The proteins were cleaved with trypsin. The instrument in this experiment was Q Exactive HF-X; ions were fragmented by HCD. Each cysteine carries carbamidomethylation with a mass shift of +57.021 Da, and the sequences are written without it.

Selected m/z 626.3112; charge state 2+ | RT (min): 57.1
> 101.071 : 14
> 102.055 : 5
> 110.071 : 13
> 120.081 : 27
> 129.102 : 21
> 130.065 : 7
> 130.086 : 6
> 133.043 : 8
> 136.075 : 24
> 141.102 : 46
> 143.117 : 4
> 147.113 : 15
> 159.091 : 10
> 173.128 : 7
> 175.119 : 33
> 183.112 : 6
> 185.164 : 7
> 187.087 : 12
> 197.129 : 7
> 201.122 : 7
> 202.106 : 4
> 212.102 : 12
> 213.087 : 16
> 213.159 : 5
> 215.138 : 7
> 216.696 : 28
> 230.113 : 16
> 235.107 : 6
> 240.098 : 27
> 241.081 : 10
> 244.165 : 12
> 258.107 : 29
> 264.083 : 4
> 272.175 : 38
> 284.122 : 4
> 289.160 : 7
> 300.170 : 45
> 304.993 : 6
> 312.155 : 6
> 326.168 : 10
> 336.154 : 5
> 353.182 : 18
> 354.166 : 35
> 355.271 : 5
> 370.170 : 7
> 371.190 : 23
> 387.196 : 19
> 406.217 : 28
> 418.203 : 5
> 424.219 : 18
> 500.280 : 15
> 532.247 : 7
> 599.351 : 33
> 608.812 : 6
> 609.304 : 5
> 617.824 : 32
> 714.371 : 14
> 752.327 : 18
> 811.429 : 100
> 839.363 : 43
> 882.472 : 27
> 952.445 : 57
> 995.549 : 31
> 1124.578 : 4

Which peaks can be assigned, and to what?
175.119 y_1, 289.160 y_2, 418.203 y_3, 532.247 y_4, 752.327 y_6, 839.363 y_7, 952.445 y_8, 300.170 b_2, 500.280 b_4, 272.175 a_2, 102.055 Imm-E, 136.075 Imm-Y, 159.091 Imm-W

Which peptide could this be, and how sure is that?
LWLSGYNENR (very strong)